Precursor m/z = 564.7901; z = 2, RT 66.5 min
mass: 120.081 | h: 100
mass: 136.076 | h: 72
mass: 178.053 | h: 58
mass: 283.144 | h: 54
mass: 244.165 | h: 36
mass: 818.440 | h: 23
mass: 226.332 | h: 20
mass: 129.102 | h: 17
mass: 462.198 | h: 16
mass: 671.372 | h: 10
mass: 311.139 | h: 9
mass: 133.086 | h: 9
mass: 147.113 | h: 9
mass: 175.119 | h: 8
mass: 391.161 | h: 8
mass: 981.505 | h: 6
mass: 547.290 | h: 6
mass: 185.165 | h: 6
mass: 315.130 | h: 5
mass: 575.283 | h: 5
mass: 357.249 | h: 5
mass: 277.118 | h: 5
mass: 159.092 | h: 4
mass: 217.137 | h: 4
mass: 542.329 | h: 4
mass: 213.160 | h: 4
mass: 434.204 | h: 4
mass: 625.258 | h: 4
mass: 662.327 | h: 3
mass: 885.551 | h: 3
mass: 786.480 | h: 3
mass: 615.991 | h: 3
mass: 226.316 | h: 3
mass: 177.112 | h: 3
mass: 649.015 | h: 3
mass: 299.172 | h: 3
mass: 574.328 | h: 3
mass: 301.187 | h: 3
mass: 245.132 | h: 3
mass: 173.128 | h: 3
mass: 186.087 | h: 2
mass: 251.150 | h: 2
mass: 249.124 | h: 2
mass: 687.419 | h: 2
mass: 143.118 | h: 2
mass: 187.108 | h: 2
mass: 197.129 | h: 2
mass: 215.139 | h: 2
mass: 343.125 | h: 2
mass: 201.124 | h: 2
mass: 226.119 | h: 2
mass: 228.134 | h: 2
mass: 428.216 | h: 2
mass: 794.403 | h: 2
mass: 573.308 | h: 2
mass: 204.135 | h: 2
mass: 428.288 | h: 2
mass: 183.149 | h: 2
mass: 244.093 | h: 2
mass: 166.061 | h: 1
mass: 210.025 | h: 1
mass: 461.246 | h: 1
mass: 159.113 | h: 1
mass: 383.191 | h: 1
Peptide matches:
- FYFENALPK (confidence 0.99)
Mods: none
Elemental formula: C56H77N11O14
Monoisotopic mass: 1127.5651 Da
Explained intensity: 66%
Cleavages seen: 8 of 8
Observed mass: 1127.566 Da
Residues whose order the peaks leave open: none
What each peak is:
mass: 120.081 | h: 100 | label: imm F
mass: 136.076 | h: 72 | label: imm Y
mass: 178.053 | h: 58 | label: ?
mass: 283.144 | h: 54 | label: a2
mass: 244.165 | h: 36 | label: y2
mass: 818.440 | h: 23 | label: y7
mass: 226.332 | h: 20 | label: ?
mass: 129.102 | h: 17 | label: y1-H2O
mass: 462.198 | h: 16 | label: internal FENA
mass: 671.372 | h: 10 | label: y6
mass: 311.139 | h: 9 | label: b2
mass: 133.086 | h: 9 | label: ?
mass: 147.113 | h: 9 | label: y1
mass: 175.119 | h: 8 | label: ?
mass: 391.161 | h: 8 | label: internal FEN
mass: 981.505 | h: 6 | label: y8
mass: 547.290 | h: 6 | label: ?
mass: 185.165 | h: 6 | label: ?
mass: 315.130 | h: 5 | label: internal ENA
mass: 575.283 | h: 5 | label: ?
mass: 357.249 | h: 5 | label: y3
mass: 277.118 | h: 5 | label: internal FE
mass: 159.092 | h: 4 | label: ?
mass: 217.137 | h: 4 | label: ?
mass: 542.329 | h: 4 | label: y5
mass: 213.160 | h: 4 | label: ?
mass: 434.204 | h: 4 | label: ?
mass: 625.258 | h: 4 | label: ?
mass: 662.327 | h: 3 | label: ?
mass: 885.551 | h: 3 | label: ?
mass: 786.480 | h: 3 | label: ?
mass: 615.991 | h: 3 | label: ?
mass: 226.316 | h: 3 | label: ?
mass: 177.112 | h: 3 | label: ?
mass: 649.015 | h: 3 | label: ?
mass: 299.172 | h: 3 | label: internal NAL
mass: 574.328 | h: 3 | label: ?
mass: 301.187 | h: 3 | label: ?
mass: 245.132 | h: 3 | label: ?
mass: 173.128 | h: 3 | label: ?
mass: 186.087 | h: 2 | label: internal NA
mass: 251.150 | h: 2 | label: ?
mass: 249.124 | h: 2 | label: internal FE-CO
mass: 687.419 | h: 2 | label: ?
mass: 143.118 | h: 2 | label: ?
mass: 187.108 | h: 2 | label: ?
mass: 197.129 | h: 2 | label: ?
mass: 215.139 | h: 2 | label: ?
mass: 343.125 | h: 2 | label: ?
mass: 201.124 | h: 2 | label: ?
mass: 226.119 | h: 2 | label: ?
mass: 228.134 | h: 2 | label: ?
mass: 428.216 | h: 2 | label: internal ENAL
mass: 794.403 | h: 2 | label: ?
mass: 573.308 | h: 2 | label: ?
mass: 204.135 | h: 2 | label: ?
mass: 428.288 | h: 2 | label: y4
mass: 183.149 | h: 2 | label: ?
mass: 244.093 | h: 2 | label: internal EN
mass: 166.061 | h: 1 | label: ?
mass: 210.025 | h: 1 | label: ?
mass: 461.246 | h: 1 | label: ?
mass: 159.113 | h: 1 | label: ?
mass: 383.191 | h: 1 | label: ?

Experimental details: Sample species: Rattus norvegicus. Conditions of this sample: strain: Brown Norway; material: visual cortex. Protein cleavage by trypsin. The measurements were made on Orbitrap Exploris 480.